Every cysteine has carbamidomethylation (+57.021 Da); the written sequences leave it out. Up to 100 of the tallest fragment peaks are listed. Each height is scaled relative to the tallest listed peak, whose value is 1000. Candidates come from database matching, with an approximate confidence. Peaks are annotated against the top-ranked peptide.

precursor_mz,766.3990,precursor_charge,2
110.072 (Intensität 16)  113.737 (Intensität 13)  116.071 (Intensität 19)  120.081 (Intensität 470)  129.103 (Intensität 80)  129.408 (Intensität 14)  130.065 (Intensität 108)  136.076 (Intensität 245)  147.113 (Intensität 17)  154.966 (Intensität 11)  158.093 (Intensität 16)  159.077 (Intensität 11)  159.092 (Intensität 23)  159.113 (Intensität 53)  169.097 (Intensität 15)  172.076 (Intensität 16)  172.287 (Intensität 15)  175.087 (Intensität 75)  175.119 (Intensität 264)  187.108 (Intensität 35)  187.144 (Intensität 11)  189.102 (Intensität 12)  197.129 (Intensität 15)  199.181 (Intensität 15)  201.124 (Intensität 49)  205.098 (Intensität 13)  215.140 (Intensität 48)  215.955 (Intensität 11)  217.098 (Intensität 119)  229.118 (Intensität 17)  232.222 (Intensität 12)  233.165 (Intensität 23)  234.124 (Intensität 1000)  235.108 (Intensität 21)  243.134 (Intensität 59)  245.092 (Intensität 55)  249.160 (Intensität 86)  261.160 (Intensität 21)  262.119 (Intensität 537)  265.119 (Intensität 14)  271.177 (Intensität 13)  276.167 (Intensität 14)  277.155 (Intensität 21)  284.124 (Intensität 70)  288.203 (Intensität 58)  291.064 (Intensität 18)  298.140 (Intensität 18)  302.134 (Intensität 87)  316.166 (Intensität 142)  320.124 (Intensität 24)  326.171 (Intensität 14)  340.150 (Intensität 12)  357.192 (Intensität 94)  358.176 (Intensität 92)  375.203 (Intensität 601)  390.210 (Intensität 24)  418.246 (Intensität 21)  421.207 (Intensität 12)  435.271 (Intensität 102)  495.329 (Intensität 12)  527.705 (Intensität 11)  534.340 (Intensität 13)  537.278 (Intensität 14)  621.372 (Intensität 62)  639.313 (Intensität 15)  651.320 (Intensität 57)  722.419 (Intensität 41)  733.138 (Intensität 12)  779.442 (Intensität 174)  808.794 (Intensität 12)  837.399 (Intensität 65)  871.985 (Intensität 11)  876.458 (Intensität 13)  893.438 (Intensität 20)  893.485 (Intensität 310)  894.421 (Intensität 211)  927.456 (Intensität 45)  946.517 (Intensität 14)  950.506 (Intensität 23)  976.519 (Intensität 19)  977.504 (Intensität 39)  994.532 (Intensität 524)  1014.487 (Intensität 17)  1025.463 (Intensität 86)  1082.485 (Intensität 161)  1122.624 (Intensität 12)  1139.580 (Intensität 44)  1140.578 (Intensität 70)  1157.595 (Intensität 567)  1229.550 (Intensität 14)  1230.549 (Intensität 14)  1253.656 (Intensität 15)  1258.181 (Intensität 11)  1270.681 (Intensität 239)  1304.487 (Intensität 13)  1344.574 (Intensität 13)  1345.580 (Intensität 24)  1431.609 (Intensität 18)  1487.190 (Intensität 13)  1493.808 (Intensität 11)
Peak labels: 175.119 is y1 +R | 288.203 is y2 +I | 435.271 is y3 +F | 534.340 is y4 +V | 621.372 is y5 +S | 722.419 is y6 +T | 779.442 is y7 +G | 893.485 is y8 +N | 994.532 is y9 +T | 1157.595 is y10 +Y | 1270.681 is y11 +L | 262.119 is b2 +NF | 375.203 is b3 +L | 639.313 is b5 +YT | 158.093 is y1-NH3 | 271.177 is y2-NH3 | 418.246 is y3-NH3 | 876.458 is y8-NH3 | 976.519 is y9-H2O | 977.504 is y9-NH3 | 1139.580 is y10-H2O | 1140.578 is y10-NH3 | 1253.656 is y11-NH3 | 245.092 is b2-NH3 | 357.192 is b3-H2O | 358.176 is b3-NH3 | 234.124 is a2 | 159.077 is int(GT) | 159.113 is int(SV-CO) | 169.097 is int(SV-H2O) | 187.108 is int(SV) | 233.165 is int(FL-CO) | 249.160 is int(LY-CO) | 261.160 is int(FL) | 265.119 is int(YT) | 277.155 is int(LY) | 120.081 is imm(F) | 136.076 is imm(Y)
Assignment: NFLYTNGTSVFIR
Est. probability: 0.99
Modified residues: none
Mass error: +0.2 ppm
Explained intensity: 74%
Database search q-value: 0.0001
Stretches of unproven order: N1-F2

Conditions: The protease used was trypsin. Instrument for these spectra: Q Exactive.